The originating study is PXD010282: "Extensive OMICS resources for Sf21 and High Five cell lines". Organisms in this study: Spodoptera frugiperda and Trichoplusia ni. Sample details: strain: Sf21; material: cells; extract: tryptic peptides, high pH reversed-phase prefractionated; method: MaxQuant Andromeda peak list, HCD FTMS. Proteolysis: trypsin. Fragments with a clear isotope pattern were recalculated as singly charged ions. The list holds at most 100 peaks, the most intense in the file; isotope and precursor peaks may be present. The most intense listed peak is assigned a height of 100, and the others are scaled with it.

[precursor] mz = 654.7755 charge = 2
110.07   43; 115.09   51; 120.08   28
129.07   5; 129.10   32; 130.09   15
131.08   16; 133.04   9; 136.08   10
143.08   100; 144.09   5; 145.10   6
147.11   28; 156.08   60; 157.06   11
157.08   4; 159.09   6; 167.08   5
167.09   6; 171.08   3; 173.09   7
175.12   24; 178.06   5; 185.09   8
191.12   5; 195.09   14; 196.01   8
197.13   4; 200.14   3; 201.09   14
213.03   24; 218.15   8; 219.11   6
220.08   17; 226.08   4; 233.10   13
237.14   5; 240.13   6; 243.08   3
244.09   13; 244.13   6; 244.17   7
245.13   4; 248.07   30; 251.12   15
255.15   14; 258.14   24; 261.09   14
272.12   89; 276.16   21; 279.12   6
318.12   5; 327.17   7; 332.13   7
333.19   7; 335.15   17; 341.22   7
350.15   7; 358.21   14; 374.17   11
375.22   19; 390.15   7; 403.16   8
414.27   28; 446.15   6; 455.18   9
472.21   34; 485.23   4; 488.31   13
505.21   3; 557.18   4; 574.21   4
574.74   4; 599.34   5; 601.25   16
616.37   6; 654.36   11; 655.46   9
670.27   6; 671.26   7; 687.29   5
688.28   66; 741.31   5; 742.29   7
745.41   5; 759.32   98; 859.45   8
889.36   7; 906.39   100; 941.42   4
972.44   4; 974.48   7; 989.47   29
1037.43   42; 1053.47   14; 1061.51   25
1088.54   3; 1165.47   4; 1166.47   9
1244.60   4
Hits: {"AAEMFASEHC[+57.0215]R": "99%"}
Chemical formula: C53H81N17O18S2; Intensity explained: 56%; From protein: NEDD8-activating enzyme E1 regulatory subunit (LOC118281876, A0A2H1WS32); Position in protein: 434-444; Stretches of unproven order: none
Peaks accounted for: 175.12 (y1+) | 335.15 (y2+) | 472.21 (y3+) | 601.25 (y4+) | 688.28 (y5+) | 759.32 (y6+) | 906.39 (y7+) | 1037.43 (y8+) | 1166.47 (y9+) | 143.08 (b2+) | 272.12 (b3+) | 403.16 (b4+) | 318.12 (y2-NH3+) | 455.18 (y3-NH3+) | 670.27 (y5-H2O+) | 671.26 (y5-NH3+) | 741.31 (y6-H2O+) | 742.29 (y6-NH3+) | 889.36 (y7-NH3+) | 574.74 (y9-H2O++) | 115.09 (a2+) | 244.13 (a3+) | 173.09 (internal-AE-CO) | 191.12 (internal-FA-CO) | 201.09 (internal-AE) | 219.11 (internal-FA) | 233.10 (internal-EM-CO) | 243.08 (internal-EM-H2O) | 251.12 (internal-MF-CO) | 261.09 (internal-EM) | 279.12 (internal-MF) | 332.13 (internal-AEM) | 350.15 (internal-MFA) | 110.07 (imm. H) | 120.08 (imm. F) | 133.04 (imm. C(cam)) | 144.09 (b2+ isotope)